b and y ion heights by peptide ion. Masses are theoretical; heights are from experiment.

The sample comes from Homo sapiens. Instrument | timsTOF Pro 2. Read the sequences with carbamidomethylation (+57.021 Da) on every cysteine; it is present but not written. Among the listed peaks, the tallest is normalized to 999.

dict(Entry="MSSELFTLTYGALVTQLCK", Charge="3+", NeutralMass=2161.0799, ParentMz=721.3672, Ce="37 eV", peaks=[(420.23,999,"y3"),(548.29,271,"y4"),(649.33,532,"y5"),(748.40,103,"y6"),(796.35,504,"b7"),(861.49,392,"y7"),(932.52,551,"y8"),(989.54,336,"y9"),(1152.61,243,"y10")])

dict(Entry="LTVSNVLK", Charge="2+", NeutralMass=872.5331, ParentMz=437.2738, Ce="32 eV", peaks=[(260.20,645,"y2"),(359.27,854,"y3"),(473.31,999,"y4"),(560.34,627,"y5"),(614.35,654,"b6"),(659.41,608,"y6"),(760.46,681,"y7")])

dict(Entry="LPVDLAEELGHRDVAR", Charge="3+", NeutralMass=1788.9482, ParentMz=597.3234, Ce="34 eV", peaks=[(211.14,612,"b2"),(345.22,416,"y3"),(425.24,166,"b4"),(460.25,289,"y4"),(462.26,284,"y8++"),(591.30,411,"y10++"),(626.82,397,"y11++"),(683.37,475,"y12++"),(740.88,906,"y13++"),(790.41,999,"y14++"),(810.43,220,"y7"),(838.94,152,"y15++"),(1037.55,470,"b10")])

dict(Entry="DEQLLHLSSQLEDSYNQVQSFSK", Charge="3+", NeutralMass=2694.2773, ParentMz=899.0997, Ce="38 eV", peaks=[(245.08,790,"b2"),(373.14,300,"b3"),(381.21,608,"y3"),(468.25,772,"y4"),(469.24,636,"y8++"),(486.22,490,"b4"),(576.29,881,"b10++"),(596.30,581,"y5"),(599.30,263,"b5"),(632.83,581,"b11++"),(695.37,736,"y6"),(697.35,754,"b12++"),(736.36,427,"b6"),(754.86,999,"b13++"),(772.86,418,"y13++"),(823.43,400,"y7"),(849.45,354,"b7"),(936.48,490,"b8"),(936.93,754,"b16++"),(937.47,645,"y8"),(1000.96,418,"b17++"),(1023.51,599,"b9"),(1049.00,563,"y18++"),(1050.50,182,"b18++"),(1100.54,463,"y9"),(1114.53,445,"b19++"),(1151.57,300,"b10"),(1187.57,844,"y10"),(1302.60,472,"y11"),(1393.70,300,"b12"),(1431.64,563,"y12"),(1508.72,454,"b13")])

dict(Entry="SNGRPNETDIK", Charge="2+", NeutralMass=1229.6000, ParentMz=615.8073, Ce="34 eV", peaks=[(259.10,999,"b3"),(415.20,536,"b4"),(476.27,455,"y4"),(755.34,349,"b7"),(816.41,268,"y7"),(971.42,901,"b9"),(972.51,366,"y8"),(1084.50,73,"b10")])

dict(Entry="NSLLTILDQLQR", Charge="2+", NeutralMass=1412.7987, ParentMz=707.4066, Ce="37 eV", peaks=[(303.18,545,"y2"),(315.17,850,"b3"),(416.26,344,"y3"),(428.25,240,"b4"),(529.30,175,"b5"),(544.32,448,"y4"),(642.38,474,"b6"),(659.35,843,"y5"),(755.47,260,"b7"),(772.43,798,"y6"),(870.49,363,"b8"),(885.52,655,"y7"),(986.56,999,"y8"),(998.55,266,"b9"),(1099.65,519,"y9"),(1212.73,130,"y10")])